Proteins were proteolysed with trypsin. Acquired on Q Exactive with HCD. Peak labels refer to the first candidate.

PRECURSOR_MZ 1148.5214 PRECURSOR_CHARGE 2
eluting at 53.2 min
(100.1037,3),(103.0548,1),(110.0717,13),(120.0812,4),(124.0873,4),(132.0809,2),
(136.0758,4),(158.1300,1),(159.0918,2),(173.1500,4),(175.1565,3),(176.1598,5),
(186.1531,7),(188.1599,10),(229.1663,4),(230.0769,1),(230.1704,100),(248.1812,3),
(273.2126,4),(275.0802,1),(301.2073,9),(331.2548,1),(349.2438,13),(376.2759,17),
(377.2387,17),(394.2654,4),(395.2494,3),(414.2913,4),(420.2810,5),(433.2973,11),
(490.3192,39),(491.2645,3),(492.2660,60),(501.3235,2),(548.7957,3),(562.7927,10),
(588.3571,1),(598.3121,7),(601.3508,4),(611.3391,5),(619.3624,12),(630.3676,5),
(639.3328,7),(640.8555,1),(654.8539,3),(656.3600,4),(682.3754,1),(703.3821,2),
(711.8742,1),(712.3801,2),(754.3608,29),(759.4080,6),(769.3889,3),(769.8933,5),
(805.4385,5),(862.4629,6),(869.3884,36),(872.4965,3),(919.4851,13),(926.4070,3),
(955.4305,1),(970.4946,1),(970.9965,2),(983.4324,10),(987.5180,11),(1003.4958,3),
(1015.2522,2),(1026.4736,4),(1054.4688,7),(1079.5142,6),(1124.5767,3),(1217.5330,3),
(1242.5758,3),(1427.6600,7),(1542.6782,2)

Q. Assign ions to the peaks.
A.
whole tag 230.1704
b2 492.2660
y3 490.3192
b5 869.3884
b4 754.3608
y1 376.2759
b1 377.2387
a1 349.2438
y7 919.4851
y4 619.3624
y2 433.2973
b7 983.4324
y12 1427.6600
b8 1054.4688
b3 639.3328
y8 1079.5142
y6 862.4629
a3 611.3391
y5 805.4385
y4-H2O 601.3508
a8 1026.4736
Imm-F 120.0812
Imm-Y 136.0758
b9 1217.5330
y9 1242.5758
b6 926.4070
y13 1542.6782
Imm-W 159.0918
a7 955.4305
internal C[+57.0215]GG 275.0802
internal DGG 230.0769

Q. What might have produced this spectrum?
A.
#1 [+229.1629]-FDFDDGGAYC[+57.0215]GGWEGGK[+229.1629] 99%

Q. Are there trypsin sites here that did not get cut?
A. No site was missed.